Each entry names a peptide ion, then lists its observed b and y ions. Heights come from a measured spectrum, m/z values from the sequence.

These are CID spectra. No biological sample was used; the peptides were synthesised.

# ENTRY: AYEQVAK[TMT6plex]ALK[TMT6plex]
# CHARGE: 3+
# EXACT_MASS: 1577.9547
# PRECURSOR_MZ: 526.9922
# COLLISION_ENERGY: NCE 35
<602.350, 100> "b9++"
<376.276, 75> "y1"
<494.850, 73> "y5++"
<545.808, 66> "b8++"
<489.360, 64> "y2"
<510.290, 64> "b7++"
<560.397, 56> "y3"
<459.331, 27> "y4++"
<544.384, 17> "y6++"
<591.277, 17> "b5"
<672.934, 10> "y8++"
<662.314, 8> "b6"
<492.209, 7> "b4"
<608.413, 6> "y7++"
<235.108, 3> "b2"
<364.150, 3> "b3"
END

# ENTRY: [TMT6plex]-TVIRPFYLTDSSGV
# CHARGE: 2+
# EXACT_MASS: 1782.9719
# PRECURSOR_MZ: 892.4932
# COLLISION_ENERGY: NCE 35
<718.411, 100> "b10++"
<833.954, 18> "b13++"
<761.927, 17> "b11++"
<805.443, 17> "b12++"
<796.524, 10> "b5"
<699.471, 5> "b4"
<1219.740, 5> "b8"
<430.286, 4> "b2"
<1106.656, 4> "b7"
<1241.616, 4> "y11"
<1354.700, 4> "y12"
<1453.769, 4> "y13"
<331.218, 3> "b1"
<543.370, 3> "b3"
<610.374, 3> "b8++"
<660.898, 3> "b9++"
<1435.815, 3> "b10"
<553.832, 2> "b7++"
<727.388, 2> "y13++"
<841.394, 2> "y8"
<943.593, 2> "b6"
<1085.515, 2> "y10"
<1320.788, 2> "b9"
<678.330, 1> "y7"
<1522.847, 1> "b11"
<1609.879, 1> "b12"
END

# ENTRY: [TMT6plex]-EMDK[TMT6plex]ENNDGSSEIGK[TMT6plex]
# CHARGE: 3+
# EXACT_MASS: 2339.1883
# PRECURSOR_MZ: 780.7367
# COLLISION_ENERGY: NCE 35
<717.850, 100> "b8++"
<906.509, 71> "y7"
<868.465, 58> "y12++"
<605.280, 41> "b3"
<1091.581, 40> "b5"
<546.381, 36> "y3"
<897.914, 36> "b12++"
<433.297, 22> "y2"
<762.456, 21> "y5"
<660.337, 17> "b7++"
<954.456, 17> "b13++"
<746.361, 13> "b9++"
<689.836, 11> "y11++"
<991.499, 11> "y14++"
<603.315, 10> "b6++"
<359.213, 9> "b1"
<376.276, 9> "y1"
<675.424, 9> "y4"
<925.978, 7> "y13++"
<481.773, 6> "b4++"
<982.967, 6> "b14++"
<490.253, 5> "b2"
<789.877, 4> "b10++"
<849.488, 4> "y6"
<1021.536, 4> "y8"
<1135.579, 4> "y9"
<1249.622, 4> "y10"
<833.393, 3> "b11++"
<1378.665, 2> "y11"
<1434.693, 2> "b8"
<1578.747, 2> "b10"
<625.315, 1> "y10++"
<962.538, 1> "b4"
<1205.624, 1> "b6"
END

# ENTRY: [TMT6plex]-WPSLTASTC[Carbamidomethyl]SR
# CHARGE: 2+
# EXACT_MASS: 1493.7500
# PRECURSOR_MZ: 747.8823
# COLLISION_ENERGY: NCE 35
<1079.515, 100> "y10"
<416.250, 33> "b1"
<782.346, 5> "y7"
<885.503, 5> "b6"
<681.298, 3> "y6"
<713.418, 3> "b4"
<814.466, 3> "b5"
<972.535, 3> "b7"
<982.462, 3> "y9"
<600.334, 2> "b3"
<610.261, 2> "y5"
<895.430, 2> "y8"
<1073.583, 2> "b8"
<1320.646, 2> "b10"
<540.261, 1> "y10++"
<1233.614, 1> "b9"
END

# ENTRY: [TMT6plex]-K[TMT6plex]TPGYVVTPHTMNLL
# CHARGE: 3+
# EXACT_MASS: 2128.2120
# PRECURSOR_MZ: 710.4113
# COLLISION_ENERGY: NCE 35
<652.903, 100> "b8++"
<769.958, 50> "b10++"
<672.853, 35> "y12++"
<513.276, 30> "y9++"
<552.845, 25> "b6++"
<591.317, 20> "y5"
<602.379, 20> "b7++"
<644.342, 20> "y11++"
<820.482, 15> "b11++"
<344.742, 10> "b2++"
<503.310, 10> "b5++"
<587.428, 10> "b1"
<688.476, 10> "b2"
<701.429, 10> "b9++"
<825.429, 10> "y7"
<886.003, 10> "b12++"
<359.229, 5> "y3"
<926.476, 5> "y8"
<943.024, 5> "b13++"
END

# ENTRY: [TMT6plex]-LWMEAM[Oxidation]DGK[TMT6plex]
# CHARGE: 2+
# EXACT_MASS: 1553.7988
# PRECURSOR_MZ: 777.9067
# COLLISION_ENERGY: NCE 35
<433.297, 100> "y2"
<1122.516, 53> "b7"
<789.417, 20> "b4"
<343.254, 18> "b1"
<529.334, 17> "b2"
<660.374, 16> "b3"
<1212.559, 15> "y8"
<860.454, 13> "b5"
<895.439, 9> "y6"
<1026.480, 9> "y7"
<548.324, 8> "y3"
<766.397, 8> "y5"
<376.276, 5> "y1"
<695.360, 4> "y4"
<1007.489, 4> "b6"
<606.783, 2> "y8++"
<1179.538, 2> "b8"
END

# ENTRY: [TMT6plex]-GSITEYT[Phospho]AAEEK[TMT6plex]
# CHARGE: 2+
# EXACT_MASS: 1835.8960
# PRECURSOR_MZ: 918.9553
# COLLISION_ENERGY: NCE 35
<776.435, 100> "y5"
<717.398, 35> "b5"
<705.398, 34> "y4"
<880.461, 29> "b6"
<376.276, 28> "y1"
<505.318, 26> "y2"
<487.308, 20> "b3"
<634.361, 17> "y3"
<1461.635, 13> "b11"
<1120.512, 12> "y7"
<1332.592, 12> "b10"
<588.355, 11> "b4"
<1203.550, 8> "b9"
<1350.603, 8> "y9"
<374.224, 7> "b2"
<957.449, 5> "y6"
<775.863, 4> "y11++"
<1132.512, 3> "b8"
<287.192, 2> "b1"
<560.760, 2> "y7++"
<1550.719, 2> "y11"
<1061.475, 1> "b7"
<1249.555, 1> "y8"
<1463.687, 1> "y10"
END

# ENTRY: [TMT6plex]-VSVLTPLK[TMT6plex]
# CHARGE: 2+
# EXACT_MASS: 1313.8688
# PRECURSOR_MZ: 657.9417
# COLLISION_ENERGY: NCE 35
<586.413, 100> "y3"
<800.544, 60> "y5"
<515.339, 53> "b3"
<628.423, 52> "b4"
<687.460, 50> "y4"
<729.471, 47> "b5"
<416.271, 39> "b2"
<986.645, 34> "y7"
<376.276, 31> "y1"
<329.239, 24> "b1"
<899.613, 14> "y6"
<939.608, 10> "b7"
<489.360, 5> "y2"
END

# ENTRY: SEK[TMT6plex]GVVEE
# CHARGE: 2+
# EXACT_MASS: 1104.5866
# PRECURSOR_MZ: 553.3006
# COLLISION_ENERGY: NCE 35
<532.261, 100> "y5"
<829.498, 92> "b6"
<479.774, 74> "b7++"
<730.430, 65> "b5"
<376.171, 26> "y3"
<475.240, 22> "y4"
<445.263, 18> "y6++"
<277.103, 17> "y2"
<415.253, 17> "b6++"
<509.785, 17> "y7++"
<574.340, 13> "b3"
<365.718, 8> "b5++"
<217.082, 6> "b2"
<958.541, 6> "b7"
<316.184, 4> "b4++"
<889.519, 4> "y6"
<631.361, 3> "b4"
END

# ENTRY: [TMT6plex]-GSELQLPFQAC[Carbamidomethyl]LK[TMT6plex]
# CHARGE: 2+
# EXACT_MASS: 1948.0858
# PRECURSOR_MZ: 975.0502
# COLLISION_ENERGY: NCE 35
<1092.607, 100> "y7"
<744.409, 65> "b5"
<857.493, 53> "b6"
<1205.691, 20> "y8"
<503.266, 17> "b3"
<848.486, 17> "y5"
<376.276, 16> "y1"
<616.350, 15> "b4"
<720.428, 12> "y4"
<649.390, 11> "y3"
<1333.750, 10> "y9"
<831.958, 8> "y12++"
<489.360, 7> "y2"
<1229.673, 7> "b9"
<1446.834, 7> "y10"
<995.555, 5> "y6"
<1300.710, 5> "b10"
<1101.614, 4> "b8"
<1573.825, 4> "b12"
<603.349, 3> "y8++"
<954.546, 3> "b7"
<1460.740, 3> "b11"
<374.224, 2> "b2"
<667.379, 2> "y9++"
<788.442, 2> "y11++"
<1575.877, 2> "y11"
END

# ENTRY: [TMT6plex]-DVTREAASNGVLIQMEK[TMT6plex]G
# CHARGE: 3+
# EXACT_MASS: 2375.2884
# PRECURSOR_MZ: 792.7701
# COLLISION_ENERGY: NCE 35
<721.894, 100> "b12++"
<587.307, 91> "b9++"
<665.352, 73> "b11++"
<842.465, 46> "b14++"
<693.380, 43> "y4"
<1203.697, 41> "y9"
<821.439, 39> "y5"
<934.523, 31> "y6"
<778.436, 30> "b13++"
<562.340, 22> "y3"
<615.817, 22> "b10++"
<972.531, 21> "b7"
<1047.607, 20> "y7"
<433.297, 19> "y2"
<907.985, 15> "b15++"
<1016.557, 14> "y17++"
<345.197, 9> "b1"
<530.285, 8> "b8++"
<1329.696, 6> "b11"
<415.732, 5> "b5++"
<602.352, 5> "y9++"
<830.457, 5> "b5"
<1442.780, 5> "b12"
<701.414, 4> "b4"
<773.927, 4> "y13++"
<444.266, 3> "b2"
<486.769, 3> "b7++"
<545.313, 3> "b3"
<702.890, 3> "y11++"
<901.494, 3> "b6"
<916.499, 3> "y15++"
<967.022, 3> "y16++"
<1230.628, 3> "b10"
<351.211, 2> "b4++"
<451.251, 2> "b6++"
<573.841, 2> "y8++"
<659.374, 2> "y10++"
<738.408, 2> "y12++"
<1059.563, 2> "b8"
<1146.675, 2> "y8"
<1173.606, 2> "b9"
<1555.864, 2> "b13"
END

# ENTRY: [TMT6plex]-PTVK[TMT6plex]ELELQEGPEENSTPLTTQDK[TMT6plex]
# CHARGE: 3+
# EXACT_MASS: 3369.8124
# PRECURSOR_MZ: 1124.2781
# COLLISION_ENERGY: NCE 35
<1031.593, 100> "y7"
<1019.559, 50> "b14++"
<1076.581, 46> "b15++"
<813.479, 42> "b10++"
<1170.620, 35> "b17++"
<1498.279, 31> "b23++"
<1625.951, 26> "b10"
<748.958, 24> "b9++"
<841.990, 19> "b11++"
<1219.673, 19> "y9"
<1333.716, 19> "y10"
<1368.850, 19> "b8"
<376.276, 18> "y1"
<628.387, 18> "b7++"
<684.929, 18> "b8++"
<821.457, 18> "y5"
<955.038, 18> "b13++"
<1013.640, 17> "b5"
<720.409, 15> "y4"
<1682.973, 15> "b11"
<1132.641, 14> "y8"
<1255.766, 14> "b7"
<1496.909, 14> "b9"
<1745.875, 14> "y14"
<1275.689, 12> "b19++"
<507.323, 10> "b5++"
<844.931, 10> "y13++"
<1058.534, 10> "y17++"
<563.865, 8> "b6++"
<934.541, 8> "y6"
<873.441, 7> "y14++"
<937.963, 7> "y15++"
<1326.213, 7> "b20++"
<1440.766, 7> "b22++"
<1462.759, 7> "y11"
<1688.854, 7> "y13"
<1874.918, 7> "y15"
<491.303, 6> "y2"
<619.361, 6> "y3"
<1376.736, 6> "b21++"
<884.597, 4> "b4"
<890.516, 4> "b12++"
<1001.992, 4> "y16++"
<1179.597, 4> "y19++"
<1591.801, 4> "y12"
<428.271, 3> "b2"
<516.300, 3> "y7++"
<566.824, 3> "y8++"
<1126.724, 3> "b6"
<1472.282, 3> "y22++"
<442.802, 1> "b4++"
<527.339, 1> "b3"
<667.362, 1> "y10++"
<1244.119, 1> "y20++"
END